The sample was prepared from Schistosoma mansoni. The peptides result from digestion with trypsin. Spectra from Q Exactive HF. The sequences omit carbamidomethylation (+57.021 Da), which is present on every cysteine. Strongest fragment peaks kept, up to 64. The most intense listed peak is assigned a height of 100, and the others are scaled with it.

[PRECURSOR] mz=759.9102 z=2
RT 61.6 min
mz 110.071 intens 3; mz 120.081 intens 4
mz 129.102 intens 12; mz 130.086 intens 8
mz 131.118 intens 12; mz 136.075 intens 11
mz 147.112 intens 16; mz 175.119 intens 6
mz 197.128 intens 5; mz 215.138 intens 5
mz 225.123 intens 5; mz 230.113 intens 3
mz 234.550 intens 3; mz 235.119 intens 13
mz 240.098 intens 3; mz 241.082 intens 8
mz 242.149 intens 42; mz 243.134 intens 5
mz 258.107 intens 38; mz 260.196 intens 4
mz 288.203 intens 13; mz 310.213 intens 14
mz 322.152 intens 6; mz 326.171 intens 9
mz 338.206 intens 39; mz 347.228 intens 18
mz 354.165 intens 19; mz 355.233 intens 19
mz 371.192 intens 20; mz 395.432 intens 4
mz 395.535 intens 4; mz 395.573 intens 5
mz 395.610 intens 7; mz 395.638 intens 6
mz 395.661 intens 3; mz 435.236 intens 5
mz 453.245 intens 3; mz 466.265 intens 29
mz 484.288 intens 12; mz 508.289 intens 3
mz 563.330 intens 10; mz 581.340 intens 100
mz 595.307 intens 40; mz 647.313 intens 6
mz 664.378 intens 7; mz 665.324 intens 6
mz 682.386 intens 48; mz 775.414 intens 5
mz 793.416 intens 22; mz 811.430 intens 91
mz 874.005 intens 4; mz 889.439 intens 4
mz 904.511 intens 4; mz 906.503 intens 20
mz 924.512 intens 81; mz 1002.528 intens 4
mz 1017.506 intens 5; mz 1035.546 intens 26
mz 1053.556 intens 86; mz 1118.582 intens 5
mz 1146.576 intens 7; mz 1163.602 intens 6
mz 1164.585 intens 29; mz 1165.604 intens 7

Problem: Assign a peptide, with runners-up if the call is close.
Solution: [Gln->pyro-Glu]-QLLQEIETPHSLK
Estimated confidence: firm

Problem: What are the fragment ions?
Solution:
y1	147.112
y2	260.196
y3	347.228
y4	484.288
y5	581.340
y6	682.386
y7	811.430
y8	924.512
y9	1053.556
b2	225.123
b3	338.206
b4	466.265
b5	595.307
y1-H2O	129.102
y1-NH3	130.086
y5-H2O	563.330
y6-H2O	664.378
y7-H2O	793.416
y8-H2O	906.503
y10-H2O	1163.602
y10-NH3	1164.585
a2	197.128
a3	310.213
int EI-CO	215.138
int QE-CO	230.113
int PH	235.119
int QE-H2O	240.098
int LQ	242.149
int EI	243.134
int QE	258.107
int PHS	322.152
int LLQ	355.233
int LQE	371.192
int PHSL	435.236
immonium H	110.071

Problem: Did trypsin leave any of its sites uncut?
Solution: It has none.

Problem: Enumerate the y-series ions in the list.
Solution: y1, y2, y3, y4, y5, y6, y7, y8 and y9.

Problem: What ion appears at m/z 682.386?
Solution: The peak at m/z 682.386 comes from y6, that is, the last 6 residues (TPHSLK), charge 1+.

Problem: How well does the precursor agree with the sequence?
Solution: From the calculated m/z, 759.9118, an error of -2.0 ppm follows.